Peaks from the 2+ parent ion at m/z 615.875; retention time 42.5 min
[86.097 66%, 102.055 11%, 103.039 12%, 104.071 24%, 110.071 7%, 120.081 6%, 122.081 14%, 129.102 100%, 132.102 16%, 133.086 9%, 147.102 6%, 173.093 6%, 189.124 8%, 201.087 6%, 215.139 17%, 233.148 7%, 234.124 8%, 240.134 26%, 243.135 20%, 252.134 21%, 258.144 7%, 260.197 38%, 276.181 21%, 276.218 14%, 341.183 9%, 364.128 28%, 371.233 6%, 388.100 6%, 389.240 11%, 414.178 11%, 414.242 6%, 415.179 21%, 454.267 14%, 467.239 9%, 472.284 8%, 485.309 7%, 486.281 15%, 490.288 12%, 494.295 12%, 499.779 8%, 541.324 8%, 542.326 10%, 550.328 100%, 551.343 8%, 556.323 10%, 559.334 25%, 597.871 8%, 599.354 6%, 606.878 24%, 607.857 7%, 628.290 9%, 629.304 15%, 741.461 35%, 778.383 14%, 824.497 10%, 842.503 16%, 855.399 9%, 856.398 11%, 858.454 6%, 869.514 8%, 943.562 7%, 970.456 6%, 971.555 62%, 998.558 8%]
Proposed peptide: REKTLITEKL
Certainty: 99%
Mods: none
Calculated mass: 1229.7343 Da
Bonds covered: 5 of 9
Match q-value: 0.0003
Source protein: Centromere-associated protein E (CENPE, Q02224)
Residues: 908-917
Order not fixed by the main ion series: R1-K3, T4-I6
Identified fragments:
[86.097 66% (immonium L/I), 102.055 11% (immonium E), 103.039 12% (?), 104.071 24% (?), 110.071 7% (?), 120.081 6% (?), 122.081 14% (?), 129.102 100% (?), 132.102 16% (y1), 133.086 9% (?), 147.102 6% (?), 173.093 6% (?), 189.124 8% (?), 201.087 6% (?), 215.139 17% (int. TL), 233.148 7% (?), 234.124 8% (?), 240.134 26% (int. EK-H2O), 243.135 20% (?), 252.134 21% (?), 258.144 7% (int. EK), 260.197 38% (y2), 276.181 21% (?), 276.218 14% (?), 341.183 9% (?), 364.128 28% (?), 371.233 6% (b6 2+), 388.100 6% (?), 389.240 11% (y3), 414.178 11% (?), 414.242 6% (b3), 415.179 21% (?), 454.267 14% (?), 467.239 9% (?), 472.284 8% (?), 485.309 7% (?), 486.281 15% (b8 2+), 490.288 12% (y4), 494.295 12% (?), 499.779 8% (?), 541.324 8% (b9-H2O 2+), 542.326 10% (?), 550.328 100% (b9 2+), 551.343 8% (?), 556.323 10% (?), 559.334 25% (?), 597.871 8% (?), 599.354 6% (?), 606.878 24% (?), 607.857 7% (?), 628.290 9% (?), 629.304 15% (?), 741.461 35% (b6), 778.383 14% (?), 824.497 10% (b7-H2O), 842.503 16% (b7), 855.399 9% (?), 856.398 11% (?), 858.454 6% (?), 869.514 8% (?), 943.562 7% (a8), 970.456 6% (?), 971.555 62% (b8), 998.558 8% (?)]

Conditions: Sample from Homo sapiens. The sample: strain: HMy2.C1R transfected with HLA-B*40:02; material: B lymphoblastoid cells; extract: HLA class I-bound peptides (W6/32 immunoaffinity, acid elution). Enzyme field: none; sample not digested. Instrument and fragmentation method: Q Exactive, HCD.